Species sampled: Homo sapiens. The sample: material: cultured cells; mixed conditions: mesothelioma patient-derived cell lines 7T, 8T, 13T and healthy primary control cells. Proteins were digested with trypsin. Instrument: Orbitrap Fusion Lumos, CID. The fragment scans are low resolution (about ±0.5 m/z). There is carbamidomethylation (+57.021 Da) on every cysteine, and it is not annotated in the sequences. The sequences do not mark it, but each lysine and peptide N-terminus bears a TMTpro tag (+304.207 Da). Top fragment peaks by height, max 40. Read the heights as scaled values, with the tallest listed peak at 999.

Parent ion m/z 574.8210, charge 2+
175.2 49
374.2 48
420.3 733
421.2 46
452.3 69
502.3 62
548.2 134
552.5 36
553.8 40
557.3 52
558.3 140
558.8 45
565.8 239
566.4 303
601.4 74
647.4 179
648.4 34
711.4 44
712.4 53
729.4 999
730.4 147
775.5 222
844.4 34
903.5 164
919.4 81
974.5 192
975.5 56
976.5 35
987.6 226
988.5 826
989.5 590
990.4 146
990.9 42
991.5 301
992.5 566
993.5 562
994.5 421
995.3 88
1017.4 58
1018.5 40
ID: DQVQQAR
Confidence: 0.99
Chemical formula: C41[13C]7H82N14[15N]2O16
Calculated mass: 1147.6270 Da
Matched intensity: 42%
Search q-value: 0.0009
From protein: Perilipin-3 (PLIN3, O60664)
Position in protein: 357-363
Species: Homo sapiens
Explained peaks: y1 (175.2); y3 (374.2); b1 (420.3); b1 M+1 (421.2); y4 (502.3); b2 (548.2); precursor-H2O^2+ (565.8); y5 (601.4); b3 (647.4); b3 M+1 (648.4); y6-H2O (711.4); y6-NH3 (712.4); y6 (729.4); y6 M+1 (730.4); b4 (775.5); b5 (903.5); b6 (974.5); b6 M+1 (975.5)